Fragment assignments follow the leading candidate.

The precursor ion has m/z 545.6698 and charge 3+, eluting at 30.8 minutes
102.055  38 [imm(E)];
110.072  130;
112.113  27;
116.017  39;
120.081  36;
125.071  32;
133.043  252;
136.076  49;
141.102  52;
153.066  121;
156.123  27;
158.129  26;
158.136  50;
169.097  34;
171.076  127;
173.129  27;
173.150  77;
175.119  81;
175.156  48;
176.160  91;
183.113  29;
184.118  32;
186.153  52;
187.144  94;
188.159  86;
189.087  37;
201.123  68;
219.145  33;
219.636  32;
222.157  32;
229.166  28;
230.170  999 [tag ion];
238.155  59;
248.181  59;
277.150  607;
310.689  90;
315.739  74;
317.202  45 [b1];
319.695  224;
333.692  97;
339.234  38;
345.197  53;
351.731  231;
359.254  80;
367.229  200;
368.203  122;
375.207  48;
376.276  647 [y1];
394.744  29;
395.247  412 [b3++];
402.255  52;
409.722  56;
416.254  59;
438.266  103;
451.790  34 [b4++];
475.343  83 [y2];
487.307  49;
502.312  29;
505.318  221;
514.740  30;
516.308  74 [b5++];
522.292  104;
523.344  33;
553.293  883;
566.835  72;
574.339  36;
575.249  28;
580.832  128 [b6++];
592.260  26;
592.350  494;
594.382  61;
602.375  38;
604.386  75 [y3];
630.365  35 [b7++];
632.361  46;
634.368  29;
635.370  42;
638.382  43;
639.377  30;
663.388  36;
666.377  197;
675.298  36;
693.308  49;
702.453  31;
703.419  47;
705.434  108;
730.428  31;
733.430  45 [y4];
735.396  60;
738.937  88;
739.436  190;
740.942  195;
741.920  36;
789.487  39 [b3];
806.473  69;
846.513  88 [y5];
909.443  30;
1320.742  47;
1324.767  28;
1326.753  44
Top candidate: (tmt)-SK(tmt)DLEEVK(tmt)
Estimated probability: 0.99
Next best: nothing close
Chemical formula: C64[13C]12H130N13[15N]3O22; Theoretical neutral mass: 1633.9859 Da; Mass error: +1.0 ppm; Cleavages seen: 6 of 7; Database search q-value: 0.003; Protein: Apolipoprotein A-I (APOA1, P02647); Organism: Homo sapiens; Measured neutral mass: 1633.988 Da; Specificity: one end was not made by the enzyme

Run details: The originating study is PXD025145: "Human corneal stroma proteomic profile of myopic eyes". Biological source: Homo sapiens. The peptides result from digestion with trypsin. Acquisition: HCD on Q Exactive.